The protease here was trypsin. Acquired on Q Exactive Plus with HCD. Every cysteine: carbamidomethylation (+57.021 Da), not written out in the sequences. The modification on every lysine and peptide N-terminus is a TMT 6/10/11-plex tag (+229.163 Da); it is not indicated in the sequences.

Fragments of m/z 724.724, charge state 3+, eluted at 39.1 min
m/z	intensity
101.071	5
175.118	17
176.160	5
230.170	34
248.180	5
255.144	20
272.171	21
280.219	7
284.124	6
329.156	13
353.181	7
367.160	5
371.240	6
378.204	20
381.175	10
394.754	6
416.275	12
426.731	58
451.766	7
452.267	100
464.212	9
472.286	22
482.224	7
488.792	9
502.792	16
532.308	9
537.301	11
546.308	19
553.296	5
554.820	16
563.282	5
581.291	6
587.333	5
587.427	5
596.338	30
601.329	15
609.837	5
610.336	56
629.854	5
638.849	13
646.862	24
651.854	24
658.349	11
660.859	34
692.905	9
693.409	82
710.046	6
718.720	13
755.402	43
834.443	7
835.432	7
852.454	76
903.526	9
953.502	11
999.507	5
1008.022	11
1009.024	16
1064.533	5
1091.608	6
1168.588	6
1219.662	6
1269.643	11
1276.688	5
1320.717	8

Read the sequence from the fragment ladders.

Neutral precursor mass: 2171.150 Da, from m/z 724.724 at charge 3+.

y ions, from the C-terminus, starting at water plus a proton (19.018):
y1 175.118: +156.100 = R
y2 272.171: +97.053 = P
y3 371.240: +99.069 = V
y4 472.286: +101.046 = T
y5 601.329: +129.043 = E
y6 658.349: +57.020 = G
y7 755.402: +97.053 = P
y8 852.454: +97.052 = P
y9 953.502: +101.048 = T
y11 1168.588: +215.086 = a gap that fits N + T, or Q + S (order open)
y12 1269.643: +101.055 = T
Subtract the last y ion from the whole peptide (MH+): 902.51 = an open gap

Starting from a proton (1.007), the b series reads from the N-terminus:
b1 587.427: +586.420 = K(+229.16) with the terminal +229.16
b 903.526: +316.099 = an open gap
b 1091.608: +188.082 = a gap that fits S + T (order open)
b 1219.662: +128.054 = Q
b 1320.717: +101.055 = T

Between the cleavages of b 1091.608 and y 1168.588, by the precursor mass: 87.03 = S

That gives K(316.099 Da)TSQTPPGETVPR; these steps do not settle the rest.

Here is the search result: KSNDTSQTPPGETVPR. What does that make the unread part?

SND accounts for the 316.099 gap (calc. 316.102).
Its calculated mass is 2171.159 Da, and the precursor gives 2171.150.

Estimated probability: 99%
Assignments: 101.071: imm Q; 175.118: y1; 230.170: cleaved tag; 255.144: y2-NH3; 272.171: y2; 284.124: internal PGE; 353.181: internal TPPG; 371.240: y3; 378.204: y7++; 381.175: internal PPGE; 394.754: b3++; 426.731: y8++; 452.267: b4++; 472.286: y4; 482.224: internal PPGET; 502.792: b5++; 537.301: b6-H2O++; 546.308: b6++; 581.291: internal PPGETV; 587.427: b1; 601.329: y5; 610.336: b7++; 651.854: b8-H2O++; 658.349: y6; 660.859: b8++; 718.720: prec-H2O+++; 755.402: y7; 834.443: y8-H2O; 835.432: y8-NH3; 852.454: y8; 903.526: b4; 953.502: y9; 1064.533: y10-NH3; 1091.608: b6; 1168.588: y11; 1219.662: b7; 1269.643: y12; 1320.717: b8